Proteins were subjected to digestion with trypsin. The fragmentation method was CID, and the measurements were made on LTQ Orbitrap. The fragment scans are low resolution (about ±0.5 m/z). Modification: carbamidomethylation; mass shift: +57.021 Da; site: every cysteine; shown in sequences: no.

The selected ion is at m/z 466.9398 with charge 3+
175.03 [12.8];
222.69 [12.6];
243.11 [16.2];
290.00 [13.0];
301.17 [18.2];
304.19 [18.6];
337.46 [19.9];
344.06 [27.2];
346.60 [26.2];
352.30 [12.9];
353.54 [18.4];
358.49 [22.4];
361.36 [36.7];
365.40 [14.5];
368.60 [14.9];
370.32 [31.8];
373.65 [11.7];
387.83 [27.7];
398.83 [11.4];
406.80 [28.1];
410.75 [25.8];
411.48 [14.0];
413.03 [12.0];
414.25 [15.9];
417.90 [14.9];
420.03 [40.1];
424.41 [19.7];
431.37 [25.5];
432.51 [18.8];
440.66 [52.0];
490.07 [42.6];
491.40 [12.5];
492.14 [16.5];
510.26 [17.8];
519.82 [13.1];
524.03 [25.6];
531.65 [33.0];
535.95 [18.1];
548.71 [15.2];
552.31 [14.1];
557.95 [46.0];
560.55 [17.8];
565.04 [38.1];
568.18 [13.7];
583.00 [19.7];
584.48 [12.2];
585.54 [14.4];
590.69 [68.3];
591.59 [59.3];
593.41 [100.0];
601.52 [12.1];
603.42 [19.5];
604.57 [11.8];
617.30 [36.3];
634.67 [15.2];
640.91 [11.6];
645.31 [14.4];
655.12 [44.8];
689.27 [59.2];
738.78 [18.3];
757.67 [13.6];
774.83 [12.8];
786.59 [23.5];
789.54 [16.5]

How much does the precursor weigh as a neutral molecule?
M = (m/z − 1.00728) × 3 = 1397.798 Da.

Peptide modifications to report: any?
No, none.

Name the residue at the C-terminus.
Arginine, symbol R.

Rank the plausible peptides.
{"RGSSRPVSALRGR": "95%"}

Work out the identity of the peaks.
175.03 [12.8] y1;
222.69 [12.6] n/a;
243.11 [16.2] n/a;
290.00 [13.0] n/a;
301.17 [18.2] b3;
304.19 [18.6] n/a;
337.46 [19.9] n/a;
344.06 [27.2] n/a;
346.60 [26.2] n/a;
352.30 [12.9] n/a;
353.54 [18.4] n/a;
358.49 [22.4] n/a;
361.36 [36.7] n/a;
365.40 [14.5] n/a;
368.60 [14.9] n/a;
370.32 [31.8] n/a;
373.65 [11.7] n/a;
387.83 [27.7] n/a;
398.83 [11.4] n/a;
406.80 [28.1] n/a;
410.75 [25.8] n/a;
411.48 [14.0] n/a;
413.03 [12.0] n/a;
414.25 [15.9] b8++;
417.90 [14.9] n/a;
420.03 [40.1] n/a;
424.41 [19.7] n/a;
431.37 [25.5] n/a;
432.51 [18.8] n/a;
440.66 [52.0] n/a;
490.07 [42.6] n/a;
491.40 [12.5] n/a;
492.14 [16.5] n/a;
510.26 [17.8] n/a;
519.82 [13.1] n/a;
524.03 [25.6] n/a;
531.65 [33.0] n/a;
535.95 [18.1] n/a;
548.71 [15.2] n/a;
552.31 [14.1] n/a;
557.95 [46.0] n/a;
560.55 [17.8] n/a;
565.04 [38.1] n/a;
568.18 [13.7] n/a;
583.00 [19.7] n/a;
584.48 [12.2] b11++ or y11-H2O++;
585.54 [14.4] n/a;
590.69 [68.3] n/a;
591.59 [59.3] n/a;
593.41 [100.0] y11++;
601.52 [12.1] n/a;
603.42 [19.5] n/a;
604.57 [11.8] n/a;
617.30 [36.3] n/a;
634.67 [15.2] n/a;
640.91 [11.6] n/a;
645.31 [14.4] n/a;
655.12 [44.8] n/a;
689.27 [59.2] n/a;
738.78 [18.3] n/a;
757.67 [13.6] n/a;
774.83 [12.8] n/a;
786.59 [23.5] n/a;
789.54 [16.5] n/a